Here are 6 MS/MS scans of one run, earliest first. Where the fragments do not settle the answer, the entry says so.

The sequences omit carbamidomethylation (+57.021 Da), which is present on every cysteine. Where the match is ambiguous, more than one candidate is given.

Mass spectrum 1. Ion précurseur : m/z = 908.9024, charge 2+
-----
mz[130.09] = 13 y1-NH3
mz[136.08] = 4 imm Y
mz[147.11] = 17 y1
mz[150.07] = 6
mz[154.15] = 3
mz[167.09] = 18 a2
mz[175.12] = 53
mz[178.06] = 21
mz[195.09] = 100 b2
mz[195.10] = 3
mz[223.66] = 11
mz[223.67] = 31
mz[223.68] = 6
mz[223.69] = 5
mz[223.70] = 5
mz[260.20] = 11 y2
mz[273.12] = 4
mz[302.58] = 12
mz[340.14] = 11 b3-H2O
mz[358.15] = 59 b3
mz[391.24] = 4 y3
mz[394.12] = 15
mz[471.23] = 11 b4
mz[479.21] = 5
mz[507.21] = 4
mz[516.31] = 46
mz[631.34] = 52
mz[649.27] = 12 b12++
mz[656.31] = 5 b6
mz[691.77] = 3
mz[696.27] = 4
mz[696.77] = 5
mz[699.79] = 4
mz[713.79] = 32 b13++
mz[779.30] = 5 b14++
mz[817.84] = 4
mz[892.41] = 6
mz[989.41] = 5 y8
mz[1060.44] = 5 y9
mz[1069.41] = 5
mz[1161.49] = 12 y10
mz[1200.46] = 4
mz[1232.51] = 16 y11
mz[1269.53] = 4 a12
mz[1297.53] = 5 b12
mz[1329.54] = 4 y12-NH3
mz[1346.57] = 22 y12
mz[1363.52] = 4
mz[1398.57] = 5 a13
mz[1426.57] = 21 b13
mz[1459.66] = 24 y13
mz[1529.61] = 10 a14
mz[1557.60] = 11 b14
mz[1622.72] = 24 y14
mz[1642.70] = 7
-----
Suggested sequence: GHYLNATAGTCEEMIK + a sodium ion in place of a proton (+21.982 Da) (site open) (fairly confident)

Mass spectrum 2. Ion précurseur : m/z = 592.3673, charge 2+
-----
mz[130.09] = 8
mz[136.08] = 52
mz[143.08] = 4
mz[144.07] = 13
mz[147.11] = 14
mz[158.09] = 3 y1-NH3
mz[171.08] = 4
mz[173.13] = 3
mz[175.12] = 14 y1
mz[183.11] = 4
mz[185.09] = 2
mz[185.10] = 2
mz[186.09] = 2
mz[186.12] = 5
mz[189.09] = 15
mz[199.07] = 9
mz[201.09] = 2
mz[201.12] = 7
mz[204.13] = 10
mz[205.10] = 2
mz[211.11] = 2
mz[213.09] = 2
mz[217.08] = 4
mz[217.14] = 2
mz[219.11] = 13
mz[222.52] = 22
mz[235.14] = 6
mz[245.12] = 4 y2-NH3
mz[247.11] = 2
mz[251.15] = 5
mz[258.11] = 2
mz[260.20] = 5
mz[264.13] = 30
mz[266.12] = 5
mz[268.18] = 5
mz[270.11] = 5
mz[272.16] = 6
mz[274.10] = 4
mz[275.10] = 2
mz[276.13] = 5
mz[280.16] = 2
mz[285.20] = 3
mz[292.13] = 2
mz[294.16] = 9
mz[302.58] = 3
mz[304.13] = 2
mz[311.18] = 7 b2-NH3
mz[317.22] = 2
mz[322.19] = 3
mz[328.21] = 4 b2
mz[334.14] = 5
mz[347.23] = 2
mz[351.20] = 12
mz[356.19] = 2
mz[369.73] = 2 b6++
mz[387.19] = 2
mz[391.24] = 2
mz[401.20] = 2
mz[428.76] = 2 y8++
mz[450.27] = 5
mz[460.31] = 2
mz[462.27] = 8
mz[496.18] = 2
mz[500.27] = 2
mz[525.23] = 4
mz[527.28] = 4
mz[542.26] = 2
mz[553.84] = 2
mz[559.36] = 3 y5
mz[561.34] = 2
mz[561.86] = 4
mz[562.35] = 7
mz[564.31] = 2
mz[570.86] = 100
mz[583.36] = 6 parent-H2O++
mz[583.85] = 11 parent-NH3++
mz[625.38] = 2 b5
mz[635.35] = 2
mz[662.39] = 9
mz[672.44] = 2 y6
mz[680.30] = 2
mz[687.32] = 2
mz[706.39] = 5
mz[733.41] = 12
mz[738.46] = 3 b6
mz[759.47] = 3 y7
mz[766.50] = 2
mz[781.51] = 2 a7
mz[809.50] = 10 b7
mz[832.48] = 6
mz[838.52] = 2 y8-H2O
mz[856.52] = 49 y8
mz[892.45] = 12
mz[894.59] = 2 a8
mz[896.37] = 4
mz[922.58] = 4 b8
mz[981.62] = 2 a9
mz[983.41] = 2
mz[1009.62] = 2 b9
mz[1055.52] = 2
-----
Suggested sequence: K[+43.0058]RPSILALSR (fairly confident)
Mods: carbamylation on K1
Error: +0.3 ppm

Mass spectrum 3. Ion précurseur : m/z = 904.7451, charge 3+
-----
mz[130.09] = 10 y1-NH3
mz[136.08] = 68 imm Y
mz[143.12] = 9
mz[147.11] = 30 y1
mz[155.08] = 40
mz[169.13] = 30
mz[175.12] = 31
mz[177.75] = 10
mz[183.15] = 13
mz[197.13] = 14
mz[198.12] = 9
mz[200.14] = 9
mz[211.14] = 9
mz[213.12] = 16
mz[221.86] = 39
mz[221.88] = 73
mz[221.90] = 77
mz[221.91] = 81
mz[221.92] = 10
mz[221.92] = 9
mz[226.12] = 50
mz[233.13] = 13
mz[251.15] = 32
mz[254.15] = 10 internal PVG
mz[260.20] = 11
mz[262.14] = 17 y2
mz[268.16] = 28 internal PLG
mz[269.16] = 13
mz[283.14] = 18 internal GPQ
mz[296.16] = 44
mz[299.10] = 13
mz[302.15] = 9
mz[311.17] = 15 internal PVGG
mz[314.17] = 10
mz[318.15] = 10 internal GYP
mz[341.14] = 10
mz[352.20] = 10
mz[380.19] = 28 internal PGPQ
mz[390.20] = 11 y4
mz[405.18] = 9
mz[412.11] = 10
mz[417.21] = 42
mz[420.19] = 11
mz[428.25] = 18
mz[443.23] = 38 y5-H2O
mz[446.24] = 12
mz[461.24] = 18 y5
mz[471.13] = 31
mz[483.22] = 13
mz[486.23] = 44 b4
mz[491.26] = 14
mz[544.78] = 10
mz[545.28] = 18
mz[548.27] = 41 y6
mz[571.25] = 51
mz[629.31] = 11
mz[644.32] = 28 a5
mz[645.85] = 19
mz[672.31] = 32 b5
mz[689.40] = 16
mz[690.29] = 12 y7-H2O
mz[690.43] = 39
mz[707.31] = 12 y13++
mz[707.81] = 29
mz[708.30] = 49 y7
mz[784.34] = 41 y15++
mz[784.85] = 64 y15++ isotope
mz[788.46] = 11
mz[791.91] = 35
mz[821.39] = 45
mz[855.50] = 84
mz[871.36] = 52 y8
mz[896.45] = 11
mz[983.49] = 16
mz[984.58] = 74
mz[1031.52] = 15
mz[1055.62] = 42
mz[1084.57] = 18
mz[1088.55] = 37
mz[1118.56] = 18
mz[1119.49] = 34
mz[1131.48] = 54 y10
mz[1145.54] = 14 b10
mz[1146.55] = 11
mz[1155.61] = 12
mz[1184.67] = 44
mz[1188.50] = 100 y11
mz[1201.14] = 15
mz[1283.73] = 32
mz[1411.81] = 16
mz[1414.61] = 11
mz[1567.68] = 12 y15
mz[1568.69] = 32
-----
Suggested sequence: W[+31.9898]PLGWPVGGYPGPQGPYYCSAGADK (fairly confident)
Mods: dioxidation on W1
Error: +0.7 ppm

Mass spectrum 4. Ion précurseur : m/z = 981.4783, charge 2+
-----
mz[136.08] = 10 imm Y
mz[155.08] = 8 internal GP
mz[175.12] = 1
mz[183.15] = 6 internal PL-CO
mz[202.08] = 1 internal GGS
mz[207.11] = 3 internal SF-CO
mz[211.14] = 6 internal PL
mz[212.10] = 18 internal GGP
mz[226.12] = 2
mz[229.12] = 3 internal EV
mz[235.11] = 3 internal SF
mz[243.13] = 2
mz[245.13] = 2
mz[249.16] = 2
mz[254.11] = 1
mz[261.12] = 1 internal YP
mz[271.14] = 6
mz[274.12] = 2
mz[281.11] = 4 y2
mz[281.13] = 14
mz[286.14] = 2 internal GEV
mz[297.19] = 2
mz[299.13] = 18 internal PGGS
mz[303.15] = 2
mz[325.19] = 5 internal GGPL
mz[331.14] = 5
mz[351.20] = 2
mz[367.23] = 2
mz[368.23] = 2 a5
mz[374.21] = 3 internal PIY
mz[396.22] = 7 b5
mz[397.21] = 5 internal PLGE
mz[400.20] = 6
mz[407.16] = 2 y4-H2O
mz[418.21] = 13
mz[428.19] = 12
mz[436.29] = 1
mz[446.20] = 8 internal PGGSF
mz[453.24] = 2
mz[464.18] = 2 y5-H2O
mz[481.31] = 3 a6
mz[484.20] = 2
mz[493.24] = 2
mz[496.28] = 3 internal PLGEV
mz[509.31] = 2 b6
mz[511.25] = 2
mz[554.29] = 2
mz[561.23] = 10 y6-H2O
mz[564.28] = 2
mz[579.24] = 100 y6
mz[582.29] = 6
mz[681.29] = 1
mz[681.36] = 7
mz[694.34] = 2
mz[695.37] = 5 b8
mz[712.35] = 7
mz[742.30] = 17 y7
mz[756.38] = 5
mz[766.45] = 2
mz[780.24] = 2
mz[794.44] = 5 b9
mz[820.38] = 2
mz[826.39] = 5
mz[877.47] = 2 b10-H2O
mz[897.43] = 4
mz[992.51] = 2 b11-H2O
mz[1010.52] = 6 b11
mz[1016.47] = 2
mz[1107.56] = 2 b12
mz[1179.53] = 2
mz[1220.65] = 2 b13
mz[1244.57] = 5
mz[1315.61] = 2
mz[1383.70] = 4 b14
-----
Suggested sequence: IAGGPLGEVTDPIYPGGSFD (fairly confident)
Mods: none
Error: +0.1 ppm

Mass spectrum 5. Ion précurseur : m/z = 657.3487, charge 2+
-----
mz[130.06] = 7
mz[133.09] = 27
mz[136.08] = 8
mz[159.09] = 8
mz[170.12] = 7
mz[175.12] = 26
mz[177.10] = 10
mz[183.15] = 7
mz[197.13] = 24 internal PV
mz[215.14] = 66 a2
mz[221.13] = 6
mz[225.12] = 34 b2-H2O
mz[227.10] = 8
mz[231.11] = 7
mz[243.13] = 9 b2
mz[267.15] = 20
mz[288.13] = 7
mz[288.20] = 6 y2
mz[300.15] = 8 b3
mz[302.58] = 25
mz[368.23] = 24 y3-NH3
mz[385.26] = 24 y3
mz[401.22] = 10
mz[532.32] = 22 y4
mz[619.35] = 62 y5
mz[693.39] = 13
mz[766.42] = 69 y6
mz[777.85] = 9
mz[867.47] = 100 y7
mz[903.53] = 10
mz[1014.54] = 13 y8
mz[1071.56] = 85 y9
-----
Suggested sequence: ELGFTFSFPVR[+14.0157] (tentative)

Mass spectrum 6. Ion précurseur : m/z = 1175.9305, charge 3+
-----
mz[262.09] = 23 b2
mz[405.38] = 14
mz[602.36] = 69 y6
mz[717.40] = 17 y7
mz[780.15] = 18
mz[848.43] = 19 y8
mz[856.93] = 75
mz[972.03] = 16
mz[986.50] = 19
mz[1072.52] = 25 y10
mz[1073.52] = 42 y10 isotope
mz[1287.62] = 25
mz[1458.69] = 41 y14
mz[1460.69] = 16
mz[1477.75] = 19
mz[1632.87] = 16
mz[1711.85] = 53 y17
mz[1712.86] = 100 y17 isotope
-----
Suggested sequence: M[+15.9949]NPLVSVLHLYDVVNTPGVTADVSHMDTGAVVR selected as M+3 (tentative)

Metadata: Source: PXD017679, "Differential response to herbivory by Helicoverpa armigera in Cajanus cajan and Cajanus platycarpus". Sample organism: Cajanus cajan. Leaf proteomes of pod borer susceptible Cajanus cajan and resistant wild relative Cajanus platycarpus are compared after Helicoverpa armigera herbivory. The design likely includes control and herbivore-fed leaves at time points such as 96 h. Experimental condition: material: leaf. Digested with trypsin. The experiment used Q Exactive HF as its mass spectrometer.